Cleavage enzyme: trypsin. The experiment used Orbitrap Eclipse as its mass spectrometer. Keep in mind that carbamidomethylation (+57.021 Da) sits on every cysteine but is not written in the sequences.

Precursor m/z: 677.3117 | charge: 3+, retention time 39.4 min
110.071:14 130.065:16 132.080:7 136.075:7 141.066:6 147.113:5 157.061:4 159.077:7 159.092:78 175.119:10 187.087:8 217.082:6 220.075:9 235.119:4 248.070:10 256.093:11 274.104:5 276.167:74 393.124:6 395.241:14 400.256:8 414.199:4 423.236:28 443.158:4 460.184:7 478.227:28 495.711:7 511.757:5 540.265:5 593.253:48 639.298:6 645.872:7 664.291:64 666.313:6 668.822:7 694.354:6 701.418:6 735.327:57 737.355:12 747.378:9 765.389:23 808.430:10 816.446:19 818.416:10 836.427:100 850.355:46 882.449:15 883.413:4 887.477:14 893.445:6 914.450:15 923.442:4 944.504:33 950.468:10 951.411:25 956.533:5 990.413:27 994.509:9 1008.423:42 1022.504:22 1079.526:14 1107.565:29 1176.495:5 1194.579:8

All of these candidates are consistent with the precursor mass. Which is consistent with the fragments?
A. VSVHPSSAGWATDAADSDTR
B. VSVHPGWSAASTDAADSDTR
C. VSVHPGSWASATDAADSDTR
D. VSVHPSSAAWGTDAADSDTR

D. Matched b and y ions: 13 for A, 11 for B, 11 for C and 17 for D.

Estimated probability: 99%
Ion assignments:
110.071 imm H
141.066 internal SA-H2O
159.077 internal SA
159.092 imm W
175.119 y1
217.082 internal TD
235.119 internal HP
256.093 internal GTD-H2O
274.104 internal GTD
276.167 y2
395.241 a4
414.199 internal PSSAA
423.236 b4
460.184 internal WGTD
478.227 y4
495.711 y10-H2O^2
511.757 b10^2
540.265 b11^2
593.253 y5
639.298 b13-H2O^2
664.291 y6
694.354 b7
735.327 y7
747.378 b8-H2O
765.389 b8
808.430 a9
818.416 b9-H2O
836.427 b9
850.355 y8
951.411 y9
990.413 y10-H2O
994.509 a10
1008.423 y10
1022.504 b10
1079.526 b11
1176.495 y11-H2O